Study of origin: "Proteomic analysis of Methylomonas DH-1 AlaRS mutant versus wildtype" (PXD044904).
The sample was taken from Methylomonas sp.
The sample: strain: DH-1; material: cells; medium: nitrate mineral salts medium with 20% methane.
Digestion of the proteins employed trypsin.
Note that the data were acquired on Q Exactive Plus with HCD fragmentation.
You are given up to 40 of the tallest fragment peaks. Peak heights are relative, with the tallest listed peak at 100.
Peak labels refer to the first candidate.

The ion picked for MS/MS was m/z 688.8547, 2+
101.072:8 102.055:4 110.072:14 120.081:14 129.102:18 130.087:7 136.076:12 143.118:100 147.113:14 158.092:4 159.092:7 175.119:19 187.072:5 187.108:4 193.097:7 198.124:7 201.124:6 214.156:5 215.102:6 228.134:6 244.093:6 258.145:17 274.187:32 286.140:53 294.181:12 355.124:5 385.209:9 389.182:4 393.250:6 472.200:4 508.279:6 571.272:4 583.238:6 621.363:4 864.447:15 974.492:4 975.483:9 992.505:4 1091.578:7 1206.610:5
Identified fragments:
y1 +K: 147.11
y2 +F: 294.18
y3 +V: 393.25
y4 +D: 508.28
y5 +L: 621.36
y8 +GGE: 864.45
y9 +Q: 992.51
y10 +V: 1091.58
y11 +D: 1206.61
b2 +[+57.0215]-ID: 286.14
b3 +V: 385.21
y1-H2O: 129.10
y1-NH3: 130.09
y9-H2O: 974.49
y9-NH3: 975.48
a1: 143.12
a2: 258.15
int. GE: 187.07
int. DV-CO: 187.11
int. DV: 215.10
int. VQ: 228.13
int. GGE: 244.09
imm. Q: 101.07
imm. E: 102.06
imm. F: 120.08
Best match: [+57.0215]-IDVQGGELDVFK
Estimated confidence: probable, 85%
Not ruled out: none in contention
Modified residues: carbamidomethylation on the N-terminus; Elemental formula: C61H97N15O21; Mass error: -2.5 ppm; Explained intensity: 72%; Cleavages seen: 9 of 11; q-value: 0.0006; Precursor neutral mass: 1375.695 Da